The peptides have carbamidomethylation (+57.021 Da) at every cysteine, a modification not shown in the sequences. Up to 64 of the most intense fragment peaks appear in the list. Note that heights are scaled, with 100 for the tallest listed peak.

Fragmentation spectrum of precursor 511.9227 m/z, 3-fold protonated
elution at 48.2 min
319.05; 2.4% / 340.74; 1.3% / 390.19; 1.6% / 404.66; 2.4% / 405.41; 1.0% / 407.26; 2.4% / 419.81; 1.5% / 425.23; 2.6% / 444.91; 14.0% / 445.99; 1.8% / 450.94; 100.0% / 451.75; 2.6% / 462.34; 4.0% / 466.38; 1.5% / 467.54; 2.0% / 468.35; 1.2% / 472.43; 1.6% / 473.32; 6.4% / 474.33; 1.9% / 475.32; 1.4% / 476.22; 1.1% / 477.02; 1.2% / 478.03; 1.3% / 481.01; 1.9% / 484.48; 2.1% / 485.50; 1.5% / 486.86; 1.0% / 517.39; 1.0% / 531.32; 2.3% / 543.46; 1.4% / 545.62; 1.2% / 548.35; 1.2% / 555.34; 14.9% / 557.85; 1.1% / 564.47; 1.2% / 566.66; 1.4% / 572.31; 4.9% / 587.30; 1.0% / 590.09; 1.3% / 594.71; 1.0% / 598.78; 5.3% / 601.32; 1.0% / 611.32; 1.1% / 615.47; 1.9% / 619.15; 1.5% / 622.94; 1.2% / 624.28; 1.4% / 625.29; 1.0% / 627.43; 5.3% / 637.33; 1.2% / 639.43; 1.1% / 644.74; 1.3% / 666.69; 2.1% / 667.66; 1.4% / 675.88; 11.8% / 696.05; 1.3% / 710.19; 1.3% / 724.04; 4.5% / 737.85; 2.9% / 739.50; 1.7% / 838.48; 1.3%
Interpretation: S(-18.01)NPGSWDHVVGQIR - 80% / anything else - 20%
Identified fragments: 450.94 -> y12+++ | 555.34 -> y9++ or y5-NH3 | 444.91 -> y12-H2O+++ | 675.88 -> y12++ | 473.32 -> y4 | 627.43 -> y11++ | 598.78 -> y10++ | 572.31 -> y5 | 724.04 -> y13-H2O++ | 462.34 -> y8++ | 425.23 -> b5 | 407.26 -> b5-H2O | 404.66 -> y7++ | 531.32 -> b10++ | 474.33 -> y4 iso1

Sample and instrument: The study covers Mus musculus and Rattus norvegicus. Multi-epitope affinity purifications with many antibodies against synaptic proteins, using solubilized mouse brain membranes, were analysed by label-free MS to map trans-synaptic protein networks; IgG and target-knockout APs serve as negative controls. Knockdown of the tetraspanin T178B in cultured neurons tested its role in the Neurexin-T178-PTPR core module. Recorded for this sample: material: brain membrane fraction; treatment: affinity purification with anti-TAFA2; method: Orbitrap Elite, CID top10. The digest was prepared with trypsin. Fragment ions were generated by CID. Expect fragment mass errors of up to 0.5 m/z.